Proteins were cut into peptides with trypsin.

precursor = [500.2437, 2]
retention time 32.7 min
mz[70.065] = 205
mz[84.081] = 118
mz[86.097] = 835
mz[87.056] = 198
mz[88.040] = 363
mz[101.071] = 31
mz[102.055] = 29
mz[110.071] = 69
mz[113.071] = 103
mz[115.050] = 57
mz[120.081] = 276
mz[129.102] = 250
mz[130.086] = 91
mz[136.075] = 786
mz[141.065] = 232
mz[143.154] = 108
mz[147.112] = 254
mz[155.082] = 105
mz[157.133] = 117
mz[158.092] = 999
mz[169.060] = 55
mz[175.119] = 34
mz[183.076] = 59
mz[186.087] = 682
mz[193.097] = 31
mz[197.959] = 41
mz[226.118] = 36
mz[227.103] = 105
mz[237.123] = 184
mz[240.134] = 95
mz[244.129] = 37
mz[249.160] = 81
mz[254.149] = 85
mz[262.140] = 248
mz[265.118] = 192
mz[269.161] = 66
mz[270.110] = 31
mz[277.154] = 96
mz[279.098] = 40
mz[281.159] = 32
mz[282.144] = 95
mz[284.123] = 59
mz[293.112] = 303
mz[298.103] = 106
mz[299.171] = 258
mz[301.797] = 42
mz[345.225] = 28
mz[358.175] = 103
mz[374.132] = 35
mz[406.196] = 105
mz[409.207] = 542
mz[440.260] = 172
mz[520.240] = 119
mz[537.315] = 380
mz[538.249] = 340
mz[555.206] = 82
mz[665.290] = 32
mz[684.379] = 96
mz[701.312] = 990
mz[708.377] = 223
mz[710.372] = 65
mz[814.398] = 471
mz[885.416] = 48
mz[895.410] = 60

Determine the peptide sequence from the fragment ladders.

The neutral mass calculated from the precursor m/z 500.2437 and charge 2+ is 998.473 Da.

y series, C-terminal end first, starting from the mass of water plus a proton (19.018):
y1 147.112: +128.094 = K
y2 262.140: +115.028 = D
y3 409.207: +147.067 = F
y4 538.249: +129.042 = E
y5 701.312: +163.063 = Y
y6 814.398: +113.086 = L/I
Between the last y ion and the whole peptide (MH+): 185.08 = a gap that could be A + N, or G + Q

In the b series, reading runs from the N-terminus and begins at a proton (1.007):
b2 186.087: +185.080 = a gap that could be A + N, or G + Q
b3 299.171: +113.084 = L/I

Putting the steps together: {185.080}LYEFDK. This is not a full sequence. L = Leu or Ile.

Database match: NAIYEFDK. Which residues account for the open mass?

185.080 = NA (calculated 185.080)
The whole peptide comes to 998.471 Da, against 998.473 measured.

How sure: 0.99
Peak annotations: immonium K-NH3 (84.081), immonium L/I (86.097), a1+ (87.056), immonium D (88.040), immonium E (102.055), immonium F (120.081), y1-H2O+ (129.102), y1-NH3+ (130.086), immonium Y (136.075), y1+ (147.112), a2+ (158.092), b2-NH3+ (169.060), b2+ (186.087), y2-H2O+ (244.129), IY-CO internal (249.160), y2+ (262.140), YE-CO internal (265.118), IY internal (277.154), b3-H2O+ (281.159), b3-NH3+ (282.144), YE internal (293.112), b3+ (299.171), IYE internal (406.196), y3+ (409.207), y4-H2O+ (520.240), y4+ (538.249), YEFD internal (555.206), y5+ (701.312), y6+ (814.398)